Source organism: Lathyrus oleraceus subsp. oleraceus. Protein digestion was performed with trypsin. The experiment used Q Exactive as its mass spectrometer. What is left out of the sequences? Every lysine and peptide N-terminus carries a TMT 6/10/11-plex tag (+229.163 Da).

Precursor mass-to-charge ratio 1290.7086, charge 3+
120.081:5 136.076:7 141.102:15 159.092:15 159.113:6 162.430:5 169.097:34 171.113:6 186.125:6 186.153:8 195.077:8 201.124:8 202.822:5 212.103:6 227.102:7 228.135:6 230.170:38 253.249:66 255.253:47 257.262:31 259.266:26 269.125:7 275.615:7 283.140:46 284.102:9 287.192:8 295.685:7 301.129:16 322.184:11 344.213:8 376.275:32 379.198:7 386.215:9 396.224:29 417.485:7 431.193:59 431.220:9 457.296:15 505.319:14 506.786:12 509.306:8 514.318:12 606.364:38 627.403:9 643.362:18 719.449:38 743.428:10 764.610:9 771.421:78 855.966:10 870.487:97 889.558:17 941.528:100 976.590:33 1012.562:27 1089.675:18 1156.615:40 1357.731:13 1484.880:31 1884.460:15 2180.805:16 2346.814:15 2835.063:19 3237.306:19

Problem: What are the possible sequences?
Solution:
#1 GGLGEQVAASGISVWNPAFDVTPANLISGIITEK: near certain, 99%

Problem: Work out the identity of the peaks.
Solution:
376.275,y1
505.319,y2
606.364,y3
719.449,y4
889.558,y6
976.590,y7
1089.675,y8
1484.880,y12
287.192,b1
344.213,b2
457.296,b3
514.318,b4
643.362,b5
771.421,b6
870.487,b7
941.528,b8
1012.562,b9
1156.615,b11
743.428,a6
141.102,internal PA-CO
169.097,internal PA
171.113,internal GL
201.124,internal IS
212.103,internal NP
228.135,internal QV
283.140,internal NPA
301.129,internal WN
396.224,internal PANL
431.193,internal PAFD
509.306,internal PANLI
120.081,immonium F
159.092,immonium W
230.170,cleaved tag

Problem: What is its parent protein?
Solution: Methylthioribose-1-phosphate isomerase (KIW84_013725, A0A9D5BKZ2, Pisum sativum), residues 316 to 349.